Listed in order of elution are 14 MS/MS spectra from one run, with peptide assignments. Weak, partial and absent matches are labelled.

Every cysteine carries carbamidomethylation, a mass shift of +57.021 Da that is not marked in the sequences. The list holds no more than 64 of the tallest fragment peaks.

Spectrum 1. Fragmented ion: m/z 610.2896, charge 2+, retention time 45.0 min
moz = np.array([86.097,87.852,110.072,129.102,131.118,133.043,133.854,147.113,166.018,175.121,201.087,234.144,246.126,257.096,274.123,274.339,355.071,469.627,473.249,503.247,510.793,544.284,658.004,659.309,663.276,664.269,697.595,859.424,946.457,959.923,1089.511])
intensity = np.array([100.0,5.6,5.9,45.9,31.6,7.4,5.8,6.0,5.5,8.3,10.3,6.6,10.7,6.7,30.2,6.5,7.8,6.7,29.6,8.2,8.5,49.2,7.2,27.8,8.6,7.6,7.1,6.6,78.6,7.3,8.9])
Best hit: ICSSLDAPNSR [99%]
Molecular formula: C48H82N16O19S; Mass error: -1.3 ppm; Explained intensity: 62%; Bonds covered: 6 of 10
Ion assignments: 86.097 is immonium L/I, 133.043 is immonium C(cam), 175.121 is y1, 246.126 is a2, 274.123 is b2, 473.249 is y4, 544.284 is y5, 659.309 is y6, 859.424 is y8, 946.457 is y9

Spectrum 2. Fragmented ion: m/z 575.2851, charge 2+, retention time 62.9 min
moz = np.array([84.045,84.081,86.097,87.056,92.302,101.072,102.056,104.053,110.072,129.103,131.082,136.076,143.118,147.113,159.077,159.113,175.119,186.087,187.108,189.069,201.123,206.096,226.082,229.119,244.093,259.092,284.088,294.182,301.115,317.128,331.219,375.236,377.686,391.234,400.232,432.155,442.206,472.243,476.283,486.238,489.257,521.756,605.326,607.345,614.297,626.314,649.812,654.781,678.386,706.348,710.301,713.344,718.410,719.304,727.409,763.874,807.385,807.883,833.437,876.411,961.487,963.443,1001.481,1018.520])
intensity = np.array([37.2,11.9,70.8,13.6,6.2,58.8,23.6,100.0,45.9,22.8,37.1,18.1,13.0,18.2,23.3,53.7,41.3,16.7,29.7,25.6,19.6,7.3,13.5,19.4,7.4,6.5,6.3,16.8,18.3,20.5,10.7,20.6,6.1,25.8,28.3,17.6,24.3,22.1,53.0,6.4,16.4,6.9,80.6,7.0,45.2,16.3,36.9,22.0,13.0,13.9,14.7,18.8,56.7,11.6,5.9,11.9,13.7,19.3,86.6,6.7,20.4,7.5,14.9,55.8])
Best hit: MGQDLETSLR [99%]
Molecular formula: C46H80N14O18S; Mass error: +5.3 ppm; Explained intensity: 54%; Bonds covered: 8 of 9
Ion assignments: 84.045 is immonium E-H2O, 86.097 is immonium L/I, 101.072 is immonium Q, 102.056 is immonium E, 104.053 is immonium M, 175.119 is y1, 186.087 is int GQ, 189.069 is b2, 201.123 is int SL, 229.119 is int DL, 244.093 is int QD, 301.115 is int GQD, 317.128 is b3, 375.236 is y3, 432.155 is b4, 472.243 is y8-H2O^2+, 476.283 is y4, 605.326 is y5, 718.410 is y6, 833.437 is y7, 961.487 is y8, 1018.520 is y9

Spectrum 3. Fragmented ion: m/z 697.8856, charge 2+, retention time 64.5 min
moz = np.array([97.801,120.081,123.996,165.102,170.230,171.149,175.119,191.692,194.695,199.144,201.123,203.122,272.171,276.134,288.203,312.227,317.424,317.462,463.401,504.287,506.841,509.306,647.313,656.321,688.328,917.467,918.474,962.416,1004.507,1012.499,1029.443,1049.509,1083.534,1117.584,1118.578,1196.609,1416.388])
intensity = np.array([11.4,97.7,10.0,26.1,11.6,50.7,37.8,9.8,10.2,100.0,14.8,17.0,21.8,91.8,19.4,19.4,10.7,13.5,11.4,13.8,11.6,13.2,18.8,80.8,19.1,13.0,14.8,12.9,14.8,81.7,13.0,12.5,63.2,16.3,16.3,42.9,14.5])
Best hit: VVLAGCVPQAQPR [90%]
Molecular formula: C60H103N19O17S; Mass error: +4.8 ppm; Explained intensity: 39%; Bonds covered: 5 of 12
Ion assignments: 171.149 is a2, 175.119 is y1, 199.144 is b2, 272.171 is y2, 312.227 is b3, 1012.499 is y9, 1083.534 is y10, 1196.609 is y11

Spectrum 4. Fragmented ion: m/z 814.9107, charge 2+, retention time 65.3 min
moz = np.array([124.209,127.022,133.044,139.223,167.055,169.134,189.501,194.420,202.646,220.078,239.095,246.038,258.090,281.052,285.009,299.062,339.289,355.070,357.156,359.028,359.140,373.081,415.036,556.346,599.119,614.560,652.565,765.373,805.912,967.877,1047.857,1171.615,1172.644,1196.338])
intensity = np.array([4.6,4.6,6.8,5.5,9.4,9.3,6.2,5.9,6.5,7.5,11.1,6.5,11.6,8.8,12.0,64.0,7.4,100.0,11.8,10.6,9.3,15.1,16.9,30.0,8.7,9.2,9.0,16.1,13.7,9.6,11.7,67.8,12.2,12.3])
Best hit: VPCTPVACSTPAQLK [90%]
Molecular formula: C69H117N19O22S2; Mass error: +0.4 ppm; Explained intensity: 30%; Bonds covered: 4 of 14
Ion assignments: 133.044 is immonium C(cam), 169.134 is a2, 357.156 is b3, 359.140 is int PCT, 556.346 is y5, 765.373 is y14^2+, 805.912 is parent-H2O^2+, 1171.615 is y11

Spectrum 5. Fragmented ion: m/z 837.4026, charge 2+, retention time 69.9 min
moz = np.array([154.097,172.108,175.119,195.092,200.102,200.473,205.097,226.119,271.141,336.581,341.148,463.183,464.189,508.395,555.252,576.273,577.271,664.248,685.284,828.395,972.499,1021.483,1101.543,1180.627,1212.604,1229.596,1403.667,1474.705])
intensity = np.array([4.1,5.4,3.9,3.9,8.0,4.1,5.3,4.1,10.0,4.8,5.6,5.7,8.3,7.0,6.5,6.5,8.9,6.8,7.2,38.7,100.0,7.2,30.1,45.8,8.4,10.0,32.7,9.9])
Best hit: QAASSQEPSELEELR [90%]
Molecular formula: C68H112N20O29; Mass error: +0.1 ppm; Explained intensity: 67%; Bonds covered: 6 of 14
Ion assignments: 172.108 is a2, 175.119 is y1, 200.102 is b2, 271.141 is b3, 341.148 is b4-NH3, 555.252 is b6-H2O, 685.284 is b7-NH3, 828.395 is parent-H2O^2+, 972.499 is y8, 1101.543 is y9, 1229.596 is y10, 1403.667 is y12, 1474.705 is y13

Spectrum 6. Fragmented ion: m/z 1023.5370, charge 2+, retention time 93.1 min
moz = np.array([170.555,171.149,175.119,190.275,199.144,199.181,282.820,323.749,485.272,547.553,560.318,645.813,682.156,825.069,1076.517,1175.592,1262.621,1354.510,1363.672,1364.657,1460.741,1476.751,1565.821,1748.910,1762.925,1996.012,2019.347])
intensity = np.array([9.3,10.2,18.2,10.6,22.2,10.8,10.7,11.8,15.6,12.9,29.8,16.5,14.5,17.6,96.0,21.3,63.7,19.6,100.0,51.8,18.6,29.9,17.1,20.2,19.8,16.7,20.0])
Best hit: VVVSGQLTSVNCEIGNTIR [90%]
Molecular formula: C85H148N26O30S; Mass error: +0.9 ppm; Explained intensity: 55%; Bonds covered: 8 of 18
Ion assignments: 171.149 is a2, 175.119 is y1, 199.144 is b2, 560.318 is y5, 1076.517 is y9, 1175.592 is y10, 1262.621 is y11, 1363.672 is y12, 1476.751 is y13

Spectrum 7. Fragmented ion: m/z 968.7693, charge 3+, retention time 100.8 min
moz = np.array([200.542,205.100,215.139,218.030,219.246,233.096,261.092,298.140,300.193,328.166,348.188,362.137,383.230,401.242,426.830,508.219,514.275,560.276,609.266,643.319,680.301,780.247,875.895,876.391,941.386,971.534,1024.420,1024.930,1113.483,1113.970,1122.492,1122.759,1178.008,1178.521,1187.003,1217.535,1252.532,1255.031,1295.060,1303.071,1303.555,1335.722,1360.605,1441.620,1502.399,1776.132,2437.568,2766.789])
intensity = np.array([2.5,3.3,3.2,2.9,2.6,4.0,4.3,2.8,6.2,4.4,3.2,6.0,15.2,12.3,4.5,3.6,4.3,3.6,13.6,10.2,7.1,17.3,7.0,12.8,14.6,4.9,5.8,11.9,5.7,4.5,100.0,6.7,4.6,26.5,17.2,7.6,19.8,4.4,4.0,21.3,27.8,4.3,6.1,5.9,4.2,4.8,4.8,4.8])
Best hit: SVLTMEPVSFENEHSYLCTATCGSGK [90%]
Molecular formula: C122H190N32O44S3; Mass error: +2.9 ppm; Explained intensity: 67%; Bonds covered: 12 of 25
Ion assignments: 205.100 is int TM-CO, 215.139 is int LT, 233.096 is int TM, 261.092 is int ME, 300.193 is b3, 348.188 is y4, 362.137 is int TME, 383.230 is b4-H2O, 401.242 is b4, 508.219 is y5, 514.275 is b5-H2O, 560.276 is int PVSFE, 609.266 is y6, 643.319 is b6-H2O, 680.301 is y7, 941.386 is y9, 1024.420 is y18^2+, 1024.930 is y18^2+ 13C, 1113.483 is y20-H2O^2+, 1113.970 is y20-NH3^2+, 1122.492 is y20^2+, 1178.008 is y21-H2O^2+, 1187.003 is y21^2+, 1217.535 is y11, 1252.532 is y22^2+, 1303.071 is y23^2+, 1441.620 is y13

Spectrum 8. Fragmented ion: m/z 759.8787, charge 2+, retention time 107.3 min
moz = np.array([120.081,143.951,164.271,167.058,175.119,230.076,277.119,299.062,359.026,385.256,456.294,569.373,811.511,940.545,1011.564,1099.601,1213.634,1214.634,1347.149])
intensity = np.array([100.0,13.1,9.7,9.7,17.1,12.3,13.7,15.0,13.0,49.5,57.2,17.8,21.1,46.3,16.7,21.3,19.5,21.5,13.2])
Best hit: SSMDSAEELLAPLR [99%]
Molecular formula: C63H107N17O24S; Mass error: +2.2 ppm; Explained intensity: 55%; Bonds covered: 8 of 13
Ion assignments: 175.119 is y1, 385.256 is y3, 456.294 is y4, 569.373 is y5, 811.511 is y7, 940.545 is y8, 1011.564 is y9, 1213.634 is y11, 1214.634 is y11 13C

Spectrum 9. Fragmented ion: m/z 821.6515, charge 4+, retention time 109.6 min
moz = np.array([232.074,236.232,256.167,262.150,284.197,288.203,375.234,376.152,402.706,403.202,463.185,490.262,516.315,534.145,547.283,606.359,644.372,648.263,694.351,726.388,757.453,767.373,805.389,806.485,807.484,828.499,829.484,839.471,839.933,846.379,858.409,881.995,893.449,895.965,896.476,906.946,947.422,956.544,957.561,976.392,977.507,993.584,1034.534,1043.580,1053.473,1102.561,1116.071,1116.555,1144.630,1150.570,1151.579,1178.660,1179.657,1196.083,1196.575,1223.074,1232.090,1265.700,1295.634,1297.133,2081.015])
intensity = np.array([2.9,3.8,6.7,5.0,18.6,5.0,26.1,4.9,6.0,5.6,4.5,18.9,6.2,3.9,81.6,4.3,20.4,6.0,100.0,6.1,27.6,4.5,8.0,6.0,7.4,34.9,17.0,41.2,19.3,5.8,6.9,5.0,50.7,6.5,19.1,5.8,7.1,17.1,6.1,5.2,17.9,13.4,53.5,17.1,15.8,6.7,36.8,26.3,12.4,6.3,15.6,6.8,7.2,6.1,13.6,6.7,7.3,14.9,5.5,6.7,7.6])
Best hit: GVVYLGHLPSTLSESHIYNYCAQFGDISR [90%]
Molecular formula: C147H219N39O45S; Mass error: +0.0 ppm; Explained intensity: 55%; Bonds covered: 13 of 28
Ion assignments: 232.074 is int CA, 256.167 is b3, 262.150 is y2, 375.234 is y3, 402.706 is y7-H2O^2+, 403.202 is y7-NH3^2+, 490.262 is y4, 547.283 is y5, 694.351 is y6, 726.388 is b7, 805.389 is y7-NH3, 839.471 is b8, 893.449 is y8, 895.965 is b17^2+, 977.507 is b18^2+, 1034.534 is b19^2+, 1053.473 is y9, 1116.071 is b20^2+, 1196.083 is b21^2+, 1196.575 is b21^2+ 13C, 1223.074 is y21^2+, 1295.634 is b23^2+

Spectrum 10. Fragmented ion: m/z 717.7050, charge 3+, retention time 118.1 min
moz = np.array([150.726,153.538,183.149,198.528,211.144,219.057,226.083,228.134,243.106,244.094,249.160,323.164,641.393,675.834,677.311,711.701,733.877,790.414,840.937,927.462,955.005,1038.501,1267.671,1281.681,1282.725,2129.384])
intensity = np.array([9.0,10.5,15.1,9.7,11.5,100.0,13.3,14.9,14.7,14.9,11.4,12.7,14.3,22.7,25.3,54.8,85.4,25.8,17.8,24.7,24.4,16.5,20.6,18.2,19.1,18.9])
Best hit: QNLDTIVQAIQHIEGTQDK [90%]
Molecular formula: C91H151N27O33; Mass error: -1.7 ppm; Explained intensity: 54%; Bonds covered: 6 of 18
Ion assignments: 226.083 is b2-NH3, 228.134 is int NL, 243.106 is b2, 675.834 is y12-NH3^2+, 677.311 is y6, 711.701 is parent-H2O^3+, 733.877 is y13^2+, 790.414 is y14^2+, 840.937 is y15^2+, 927.462 is y8, 955.005 is y17^2+, 1038.501 is y9-NH3

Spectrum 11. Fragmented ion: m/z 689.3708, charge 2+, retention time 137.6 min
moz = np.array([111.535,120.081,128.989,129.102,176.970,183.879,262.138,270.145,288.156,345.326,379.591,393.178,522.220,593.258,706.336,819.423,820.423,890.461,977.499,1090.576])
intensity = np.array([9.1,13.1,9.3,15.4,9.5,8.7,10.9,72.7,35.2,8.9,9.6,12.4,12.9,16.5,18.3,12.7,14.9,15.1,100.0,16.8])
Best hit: SSLLSALLAEMDK [99%]
Molecular formula: C59H104N14O21S; Mass error: +3.6 ppm; Explained intensity: 80%; Bonds covered: 9 of 12
Ion assignments: 129.102 is y1-H2O, 262.138 is y2, 270.145 is b3-H2O, 288.156 is b3, 393.178 is y3, 522.220 is y4, 593.258 is y5, 706.336 is y6, 819.423 is y7, 890.461 is y8, 977.499 is y9, 1090.576 is y10

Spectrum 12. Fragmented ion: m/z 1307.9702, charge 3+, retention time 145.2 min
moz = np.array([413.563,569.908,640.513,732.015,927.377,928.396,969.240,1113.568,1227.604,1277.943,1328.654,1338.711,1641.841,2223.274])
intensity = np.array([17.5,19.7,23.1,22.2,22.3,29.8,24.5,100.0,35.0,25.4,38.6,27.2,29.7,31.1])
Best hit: VMYDFAAEPGNNELTVTEGEIITVTNPNVGGGWLEGK [60%]
Ion assignments: 927.377 is b8, 1113.568 is y11, 1227.604 is y12, 1328.654 is y13, 1641.841 is y16

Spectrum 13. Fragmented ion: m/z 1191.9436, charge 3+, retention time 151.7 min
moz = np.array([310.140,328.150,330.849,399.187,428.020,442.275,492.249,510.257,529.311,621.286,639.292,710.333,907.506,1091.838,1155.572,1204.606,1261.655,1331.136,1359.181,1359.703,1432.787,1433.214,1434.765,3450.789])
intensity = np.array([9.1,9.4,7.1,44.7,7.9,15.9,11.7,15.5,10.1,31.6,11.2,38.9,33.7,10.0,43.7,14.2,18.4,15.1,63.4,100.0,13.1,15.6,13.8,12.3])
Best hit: (pyro)-QLSPTEAFPVLVGDMDNSGSLNAQVIHQLSPGLR [90%]
Molecular formula: C156H249N43O51S; Mass error: +4.4 ppm; Explained intensity: 57%; Bonds covered: 9 of 33
Ion assignments: 310.140 is int PTE-H2O, 328.150 is int PTE, 399.187 is int PTEA, 442.275 is y4, 492.249 is b5-H2O, 510.257 is b5, 529.311 is y5, 621.286 is b6-H2O, 639.292 is b6, 710.333 is b7, 907.506 is y8, 1204.606 is y23^2+, 1359.181 is y26^2+, 1432.787 is y13

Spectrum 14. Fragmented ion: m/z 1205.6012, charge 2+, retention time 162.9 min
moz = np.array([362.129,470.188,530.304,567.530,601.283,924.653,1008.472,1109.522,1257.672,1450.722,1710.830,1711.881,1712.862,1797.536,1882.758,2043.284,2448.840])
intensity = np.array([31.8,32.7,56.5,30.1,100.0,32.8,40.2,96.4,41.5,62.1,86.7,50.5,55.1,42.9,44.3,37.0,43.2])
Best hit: SDADLVVFLNNLTSFEDQLNR [90%]
Molecular formula: C105H164N28O37; Mass error: +2.7 ppm; Explained intensity: 43%; Bonds covered: 5 of 20
Ion assignments: 530.304 is y4, 601.283 is b6, 1008.472 is y8, 1109.522 is y9, 1710.830 is y14

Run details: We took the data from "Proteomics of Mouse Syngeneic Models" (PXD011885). Species sampled: Mus musculus. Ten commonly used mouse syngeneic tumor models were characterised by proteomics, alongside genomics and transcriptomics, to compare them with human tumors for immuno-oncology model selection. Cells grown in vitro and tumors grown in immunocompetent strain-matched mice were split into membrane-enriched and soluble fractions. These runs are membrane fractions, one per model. The sample: strain: CT26; tumor type: colorectal cancer; extract: membrane-enriched fraction. Digested with trypsin. Instrument: Q Exactive; fragmentation: HCD.